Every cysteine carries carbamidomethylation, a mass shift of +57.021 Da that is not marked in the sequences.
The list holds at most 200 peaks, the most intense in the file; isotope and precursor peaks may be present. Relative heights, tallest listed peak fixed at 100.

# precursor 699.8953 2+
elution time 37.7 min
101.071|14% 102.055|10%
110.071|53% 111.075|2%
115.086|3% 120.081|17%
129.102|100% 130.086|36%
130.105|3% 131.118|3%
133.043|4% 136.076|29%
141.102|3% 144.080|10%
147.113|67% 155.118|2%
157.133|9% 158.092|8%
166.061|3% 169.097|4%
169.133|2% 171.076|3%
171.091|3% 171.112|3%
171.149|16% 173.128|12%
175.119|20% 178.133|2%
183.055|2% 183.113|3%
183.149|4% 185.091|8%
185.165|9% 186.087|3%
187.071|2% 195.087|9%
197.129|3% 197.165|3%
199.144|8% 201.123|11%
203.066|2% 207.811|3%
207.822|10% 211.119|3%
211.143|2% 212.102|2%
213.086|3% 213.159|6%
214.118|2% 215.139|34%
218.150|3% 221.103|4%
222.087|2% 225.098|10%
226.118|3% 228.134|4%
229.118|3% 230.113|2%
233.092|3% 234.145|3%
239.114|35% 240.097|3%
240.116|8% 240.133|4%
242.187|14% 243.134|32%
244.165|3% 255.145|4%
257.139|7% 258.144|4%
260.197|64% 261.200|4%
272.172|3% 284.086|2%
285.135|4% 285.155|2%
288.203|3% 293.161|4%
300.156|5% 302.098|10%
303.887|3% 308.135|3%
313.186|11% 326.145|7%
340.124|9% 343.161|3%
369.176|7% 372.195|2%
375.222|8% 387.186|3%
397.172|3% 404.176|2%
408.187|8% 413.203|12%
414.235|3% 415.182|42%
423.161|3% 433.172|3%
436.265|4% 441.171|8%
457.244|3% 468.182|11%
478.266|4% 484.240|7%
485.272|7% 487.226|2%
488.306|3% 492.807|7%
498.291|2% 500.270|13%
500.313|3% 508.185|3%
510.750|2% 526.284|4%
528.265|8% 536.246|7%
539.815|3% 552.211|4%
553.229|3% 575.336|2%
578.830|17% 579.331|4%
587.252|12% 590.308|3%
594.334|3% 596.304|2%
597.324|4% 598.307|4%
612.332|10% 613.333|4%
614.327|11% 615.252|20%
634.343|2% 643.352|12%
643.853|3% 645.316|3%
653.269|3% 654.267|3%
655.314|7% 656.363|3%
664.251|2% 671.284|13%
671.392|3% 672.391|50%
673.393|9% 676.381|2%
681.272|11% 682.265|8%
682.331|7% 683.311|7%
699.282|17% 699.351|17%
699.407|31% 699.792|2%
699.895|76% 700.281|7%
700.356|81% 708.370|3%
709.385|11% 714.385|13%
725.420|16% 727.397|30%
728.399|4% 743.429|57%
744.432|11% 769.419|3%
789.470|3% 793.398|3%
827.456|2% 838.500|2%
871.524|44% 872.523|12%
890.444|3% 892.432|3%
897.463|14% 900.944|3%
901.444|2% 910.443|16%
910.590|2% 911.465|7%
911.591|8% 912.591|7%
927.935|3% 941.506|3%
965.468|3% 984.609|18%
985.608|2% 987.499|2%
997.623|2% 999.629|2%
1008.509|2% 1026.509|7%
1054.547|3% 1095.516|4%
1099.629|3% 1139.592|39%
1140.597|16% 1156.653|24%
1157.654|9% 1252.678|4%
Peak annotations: 147.113 [y_1 +K], 260.197 [y_2 +I], 375.222 [y_3 +D], 488.306 [y_4 +L], 575.336 [y_5 +S], 672.391 [y_6 +P], 743.429 [y_7 +A], 871.524 [y_8 +K], 436.265 [y_8(2+)], 984.609 [y_9 +I], 492.807 [y_9(2+)], 1099.629 [y_10 +D], 1156.653 [y_11 +G], 578.830 [y_11(2+)], 643.352 [y_12(2+) +E], 243.134 [b_2 +LE], 300.156 [b_3 +G], 415.182 [b_4 +D], 528.265 [b_5 +I], 656.363 [b_6 +K], 727.397 [b_7 +A], 1139.592 [b_11], 1252.678 [b_12 +I], 129.102 [y_1-H2O], 130.086 [y_1-NH3], 242.187 [y_2-H2O], 725.420 [y_7-H2O], 634.343 [y_12-H2O(2+)], 397.172 [b_4-H2O], 709.385 [b_7-H2O], 215.139 [a_2], 387.186 [a_4], 500.270 [a_5], 699.407 [a_7], 699.895 [prec(2+)], 141.102 [AP-CO internal], 169.097 [AP internal], 173.128 [SL-CO internal], 183.113 [SL-H2O internal], 185.091 [PS internal], 187.071 [EG internal], 201.123 [SL internal], 229.118 [DI internal], 284.086 [EGD-H2O internal], 302.098 [EGD internal], 413.203 [PSLD internal], 414.235 [GDIK internal], 526.284 [PSLDI internal], 102.055 [imm E], 130.105 [y_1-H2O isotope], 261.200 [y_2 isotope], 579.331 [y_11(2+) isotope], 643.853 [y_12(2+) isotope], 673.393 [y_6 isotope], 728.399 [b_7 isotope], 744.432 [y_7 isotope], 872.523 [y_8 isotope], 985.608 [y_9 isotope], 1140.597 [b_11 isotope], 1157.654 [y_11 isotope]
Best candidate: LEGDIKAPSLDIK
Probability correct: 99%
Modifications: none; Error: -0.4 ppm; Bond coverage: 12 of 12; Protein match: Neuroblast differentiation-associated protein AHNAK (AHNAK, Q09666); Residues: 3318-3330; Protein's organism: Homo sapiens; Observed mass: 1397.776 Da; Residues the ladder does not order: none

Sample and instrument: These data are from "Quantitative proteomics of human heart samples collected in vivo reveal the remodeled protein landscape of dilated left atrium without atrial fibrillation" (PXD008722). Source organism: Homo sapiens. Recorded for this sample: material: right atrium biopsy; clinical group: mitral valve regurgitation; fraction: 10. Digested with trypsin. Instrument and fragmentation method: Q Exactive, HCD.